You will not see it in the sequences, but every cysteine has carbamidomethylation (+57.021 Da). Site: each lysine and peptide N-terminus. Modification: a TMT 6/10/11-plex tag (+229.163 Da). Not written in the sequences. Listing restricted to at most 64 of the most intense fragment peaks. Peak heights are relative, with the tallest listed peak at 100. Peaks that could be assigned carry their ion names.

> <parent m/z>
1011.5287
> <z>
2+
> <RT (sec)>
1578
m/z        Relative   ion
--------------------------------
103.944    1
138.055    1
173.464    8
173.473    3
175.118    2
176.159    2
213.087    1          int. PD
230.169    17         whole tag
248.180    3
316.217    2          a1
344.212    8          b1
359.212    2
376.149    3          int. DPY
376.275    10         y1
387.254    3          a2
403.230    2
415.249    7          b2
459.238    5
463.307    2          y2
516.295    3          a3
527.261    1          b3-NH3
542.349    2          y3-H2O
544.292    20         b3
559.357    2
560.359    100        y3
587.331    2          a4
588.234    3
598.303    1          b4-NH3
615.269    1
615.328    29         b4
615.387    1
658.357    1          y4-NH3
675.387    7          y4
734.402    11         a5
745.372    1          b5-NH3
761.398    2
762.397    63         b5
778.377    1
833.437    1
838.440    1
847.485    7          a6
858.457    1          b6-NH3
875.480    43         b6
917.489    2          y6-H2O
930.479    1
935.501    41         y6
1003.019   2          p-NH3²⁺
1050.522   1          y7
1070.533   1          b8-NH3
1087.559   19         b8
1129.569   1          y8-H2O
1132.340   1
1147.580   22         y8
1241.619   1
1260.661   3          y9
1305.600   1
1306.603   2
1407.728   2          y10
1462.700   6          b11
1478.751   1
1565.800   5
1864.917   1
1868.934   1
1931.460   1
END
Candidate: NAEAFIPDPYDPSK (almost certain, 99%)
Modified residues: only the fixed ones | Molecular formula: C87[13C]8H142N18[15N]2O28 | Theoretical neutral mass: 2021.0512 Da | Matched intensity: 88% | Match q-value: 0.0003 | Protein: Catalase-peroxidase (katG, G0SFS6) | Precursor neutral mass: 2021.043 Da | Stretches of unproven order: P9-Y10

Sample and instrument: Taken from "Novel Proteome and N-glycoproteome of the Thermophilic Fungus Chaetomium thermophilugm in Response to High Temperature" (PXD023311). The sample was prepared from Thermochaetoides thermophila. Sample details: strain: CGMCC 3.17990; material: mycelium; medium: CCM medium; time: 3 days growth; temperature: 30, 50 and 55 °C mixed in one TMT set; fraction: 12. Digestion of the proteins employed trypsin. Acquisition details: instrument Q Exactive Plus, fragmentation HCD.